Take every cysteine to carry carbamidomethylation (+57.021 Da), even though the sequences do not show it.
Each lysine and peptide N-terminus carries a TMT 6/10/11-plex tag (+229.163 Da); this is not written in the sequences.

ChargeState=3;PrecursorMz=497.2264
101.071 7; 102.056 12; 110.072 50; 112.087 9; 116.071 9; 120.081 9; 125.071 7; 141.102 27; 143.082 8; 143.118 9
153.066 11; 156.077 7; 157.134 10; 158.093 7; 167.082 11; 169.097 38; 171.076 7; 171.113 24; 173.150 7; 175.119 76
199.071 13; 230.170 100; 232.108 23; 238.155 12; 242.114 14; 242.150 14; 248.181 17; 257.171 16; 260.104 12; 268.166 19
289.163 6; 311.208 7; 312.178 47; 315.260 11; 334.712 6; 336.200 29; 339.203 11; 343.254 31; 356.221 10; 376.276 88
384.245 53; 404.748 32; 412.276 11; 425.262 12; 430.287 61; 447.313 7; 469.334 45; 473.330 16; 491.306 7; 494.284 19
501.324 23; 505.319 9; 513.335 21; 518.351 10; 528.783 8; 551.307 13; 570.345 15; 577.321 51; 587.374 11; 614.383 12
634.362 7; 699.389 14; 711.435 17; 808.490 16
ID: LSAS[Phospho]ETS[Phospho]LHR (toss-up) or LSASET[Phospho]S[Phospho]LHR (toss-up)
The peaks do not settle the modification site.
Protein's organism: Homo sapiens
Measured neutral mass: 1488.657 Da
Ion assignments under the best match: 175.119 y1; 312.178 y2; 425.262 y3; 343.254 b1; 430.287 b2; 501.324 b3; 158.093 y1-NH3; 494.284 y4-H3PO4; 412.276 b2-H2O; 570.345 b4-H3PO4; 699.389 b5-H3PO4; 315.260 a1; 473.330 a3; 102.056 immonium E; 110.072 immonium H; 112.087 immonium R-NH3; 230.170 intact tag

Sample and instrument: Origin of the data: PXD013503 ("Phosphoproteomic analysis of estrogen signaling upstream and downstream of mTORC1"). Taxon: Homo sapiens. Experimental condition: strain: MCF-7; material: cells; mixed conditions: estrogen; estrogen plus rapamycin. MS used: Q Exactive.